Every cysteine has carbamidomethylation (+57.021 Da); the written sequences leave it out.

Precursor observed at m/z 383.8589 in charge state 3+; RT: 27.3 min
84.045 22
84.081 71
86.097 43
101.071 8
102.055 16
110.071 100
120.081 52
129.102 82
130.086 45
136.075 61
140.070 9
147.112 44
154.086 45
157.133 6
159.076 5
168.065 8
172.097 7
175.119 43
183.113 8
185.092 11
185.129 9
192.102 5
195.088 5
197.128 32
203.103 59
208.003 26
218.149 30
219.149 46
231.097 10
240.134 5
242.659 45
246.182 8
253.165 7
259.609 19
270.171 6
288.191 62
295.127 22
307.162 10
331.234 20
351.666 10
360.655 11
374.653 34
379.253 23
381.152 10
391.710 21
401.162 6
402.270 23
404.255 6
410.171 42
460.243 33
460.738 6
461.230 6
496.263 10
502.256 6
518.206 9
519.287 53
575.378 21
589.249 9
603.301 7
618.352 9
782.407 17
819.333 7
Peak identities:
y1: 147.112
y2: 218.149
y3: 331.234
y4: 402.270
y5++: 270.171
y8: 782.407
y8++: 391.710
y9++: 460.243
y9+++: 307.162
b2: 231.097
b7++: 374.653
b8: 819.333
b8++: 410.171
y1-H2O: 129.102
y1-NH3: 130.086
b8-H2O++: 401.162
a2: 203.103
int. EHGG: 381.152
imm. E-H2O: 84.045
imm. K-NH3: 84.081
imm. L/I: 86.097
imm. E: 102.055
imm. H: 110.071
Sequence: TEHGGEHALAK, very high
Modifications: none; Formula: C48H76N16O17; Mass error: -2.2 ppm; Bond coverage: 7 of 10; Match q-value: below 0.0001; Taxon: Amycolatopsis mediterranei; Observed mass: 1148.555 Da

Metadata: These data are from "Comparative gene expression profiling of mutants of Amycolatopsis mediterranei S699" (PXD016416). Source species: Amycolatopsis mediterranei S699. Sample details: material: cells. Protein cleavage by trypsin. Instrument | Q Exactive.